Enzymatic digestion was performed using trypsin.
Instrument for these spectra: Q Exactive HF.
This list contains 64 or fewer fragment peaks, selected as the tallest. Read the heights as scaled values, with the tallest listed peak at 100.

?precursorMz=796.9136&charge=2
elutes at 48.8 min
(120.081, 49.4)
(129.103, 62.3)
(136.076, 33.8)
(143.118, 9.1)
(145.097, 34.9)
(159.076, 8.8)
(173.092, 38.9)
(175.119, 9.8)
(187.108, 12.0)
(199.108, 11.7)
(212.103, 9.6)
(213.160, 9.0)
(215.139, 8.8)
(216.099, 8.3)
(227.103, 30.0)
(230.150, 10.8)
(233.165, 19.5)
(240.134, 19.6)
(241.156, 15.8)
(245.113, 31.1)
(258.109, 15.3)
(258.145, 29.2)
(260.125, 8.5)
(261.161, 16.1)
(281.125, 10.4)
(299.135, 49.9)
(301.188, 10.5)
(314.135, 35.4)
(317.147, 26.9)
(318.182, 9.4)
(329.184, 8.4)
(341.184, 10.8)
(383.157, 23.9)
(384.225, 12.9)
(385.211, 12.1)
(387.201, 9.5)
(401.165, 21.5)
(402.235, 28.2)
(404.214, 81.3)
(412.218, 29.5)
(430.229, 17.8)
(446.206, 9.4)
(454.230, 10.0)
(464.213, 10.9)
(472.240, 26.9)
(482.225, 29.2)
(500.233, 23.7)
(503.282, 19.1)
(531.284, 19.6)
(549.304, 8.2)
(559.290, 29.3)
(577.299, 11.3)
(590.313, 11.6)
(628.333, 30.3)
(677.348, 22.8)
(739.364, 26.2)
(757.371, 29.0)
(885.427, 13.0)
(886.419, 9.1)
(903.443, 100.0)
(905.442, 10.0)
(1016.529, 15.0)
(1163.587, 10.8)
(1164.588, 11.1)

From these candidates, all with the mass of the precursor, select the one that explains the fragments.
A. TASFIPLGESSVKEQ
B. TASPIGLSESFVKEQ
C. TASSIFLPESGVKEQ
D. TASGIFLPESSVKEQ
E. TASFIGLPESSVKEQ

Choice D, TASGIFLPESSVKEQ. b and y ions matched to peaks: 6 for A, 4 for B, 4 for C, 12 for D and 9 for E.

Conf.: confident
Labelled peaks: 404.214 [y3], 503.282 [y4], 590.313 [y5], 677.348 [y6], 903.443 [y8], 1016.529 [y9], 1163.587 [y10], 173.092 [b2], 260.125 [b3], 317.147 [b4], 430.229 [b5], 577.299 [b6], 258.109 [y2-H2O], 885.427 [y8-H2O], 886.419 [y8-NH3], 299.135 [b4-H2O], 412.218 [b5-H2O], 559.290 [b6-H2O], 145.097 [a2], 402.235 [a5], 549.304 [a6], 159.076 [int AS], 187.108 [int SV], 199.108 [int PE-CO], 216.099 [int ASG], 227.103 [int PE], 230.150 [int KE-CO], 233.165 [int IF-CO], 240.134 [int KE-H2O], 258.145 [int KE], 261.161 [int IF], 314.135 [int PES], 318.182 [int GIF], 329.184 [int ASGI], 401.165 [int PESS], 500.233 [int PESSV], 628.333 [int PESSVK], 120.081 [Imm-F], 1164.588 [y10 M+1]